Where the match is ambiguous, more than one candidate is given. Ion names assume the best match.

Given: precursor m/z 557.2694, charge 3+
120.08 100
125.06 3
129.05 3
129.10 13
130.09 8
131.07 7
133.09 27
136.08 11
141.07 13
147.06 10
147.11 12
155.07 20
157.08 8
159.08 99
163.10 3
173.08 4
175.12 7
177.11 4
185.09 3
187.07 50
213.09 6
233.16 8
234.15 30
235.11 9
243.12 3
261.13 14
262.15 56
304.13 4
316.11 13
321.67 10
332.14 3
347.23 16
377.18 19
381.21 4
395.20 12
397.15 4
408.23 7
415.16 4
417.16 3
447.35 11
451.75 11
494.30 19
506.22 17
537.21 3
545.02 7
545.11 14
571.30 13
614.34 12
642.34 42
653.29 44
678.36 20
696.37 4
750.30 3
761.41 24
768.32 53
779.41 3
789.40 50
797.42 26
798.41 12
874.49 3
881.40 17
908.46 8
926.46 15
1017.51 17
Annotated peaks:
imm F 120.08
y2 262.15
y6 768.32
b7 789.40
y5 653.29
b6 642.34
a7 761.41
y3 377.18
y7 881.40
b9 1017.51
y4 506.22
b5 571.30
a6 614.34
b7++ 395.20
b8++ 451.75
imm Y 136.08
b6++ 321.67
YA internal 235.11
b4 408.23
y1 175.12
y6-H2O 750.30
Suggested sequence: RPPGYAFLDFEDSR (99%)
Calculated monoisotopic mass: 1668.7896 Da
Matched intensity: 49%
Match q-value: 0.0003

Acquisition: organism=Arabidopsis thaliana. Sample details: material: seedling nuclei; time: 10 days old; genotype: DEK3-GFP wild type; treatment: GFP immunoprecipitation; extract: anti-GFP pull-down of cross-linked nuclear extract. Proteins were digested with trypsin. Fragmentation was carried out by HCD, with Q Exactive as the instrument.